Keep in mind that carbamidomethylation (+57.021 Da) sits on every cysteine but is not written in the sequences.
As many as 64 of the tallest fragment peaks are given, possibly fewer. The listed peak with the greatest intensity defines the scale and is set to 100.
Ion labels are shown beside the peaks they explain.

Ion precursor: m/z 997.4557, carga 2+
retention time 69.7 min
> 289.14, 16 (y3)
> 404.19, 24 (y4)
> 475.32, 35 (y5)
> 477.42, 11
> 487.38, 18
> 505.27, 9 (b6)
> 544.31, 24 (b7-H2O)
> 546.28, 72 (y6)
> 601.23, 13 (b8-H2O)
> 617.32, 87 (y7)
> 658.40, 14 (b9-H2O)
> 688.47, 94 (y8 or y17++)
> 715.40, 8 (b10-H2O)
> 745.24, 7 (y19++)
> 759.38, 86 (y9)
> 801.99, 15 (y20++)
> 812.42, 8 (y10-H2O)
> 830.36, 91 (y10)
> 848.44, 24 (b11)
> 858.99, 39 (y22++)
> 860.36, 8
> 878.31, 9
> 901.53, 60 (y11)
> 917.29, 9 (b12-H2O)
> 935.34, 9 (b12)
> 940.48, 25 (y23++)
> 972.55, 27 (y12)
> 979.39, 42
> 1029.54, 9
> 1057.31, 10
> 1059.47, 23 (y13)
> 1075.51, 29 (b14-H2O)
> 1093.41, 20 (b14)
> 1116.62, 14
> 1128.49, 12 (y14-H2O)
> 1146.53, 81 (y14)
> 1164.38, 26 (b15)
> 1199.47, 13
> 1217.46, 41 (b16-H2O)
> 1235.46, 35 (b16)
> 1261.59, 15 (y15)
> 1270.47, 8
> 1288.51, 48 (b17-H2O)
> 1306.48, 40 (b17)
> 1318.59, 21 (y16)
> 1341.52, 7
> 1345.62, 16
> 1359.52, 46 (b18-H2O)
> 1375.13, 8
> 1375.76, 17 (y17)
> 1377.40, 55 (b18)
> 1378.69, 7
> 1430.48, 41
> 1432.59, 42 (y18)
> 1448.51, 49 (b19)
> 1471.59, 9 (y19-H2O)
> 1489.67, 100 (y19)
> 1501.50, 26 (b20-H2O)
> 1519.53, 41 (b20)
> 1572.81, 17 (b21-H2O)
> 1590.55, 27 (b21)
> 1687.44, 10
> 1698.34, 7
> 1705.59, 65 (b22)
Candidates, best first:
#1 GGYGGLGGGGDSSAAAAAAAADGGR (0.99)
Modified residues: none; Calculated mass: 1992.8886 Da; Mass error: +4.2 ppm; Share of listed intensity explained: 88%; Backbone bonds with an ion: 20 of 24; Organism: Trichonephila clavipes; Order taken from the database: G23-R25

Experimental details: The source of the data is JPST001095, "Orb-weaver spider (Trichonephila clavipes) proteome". This sample is of Trichonephila clavipes origin. Peptides were generated by digestion with trypsin. Recorded on LTQ Orbitrap. Low-resolution MS/MS; allow 0.5 m/z on fragment masses.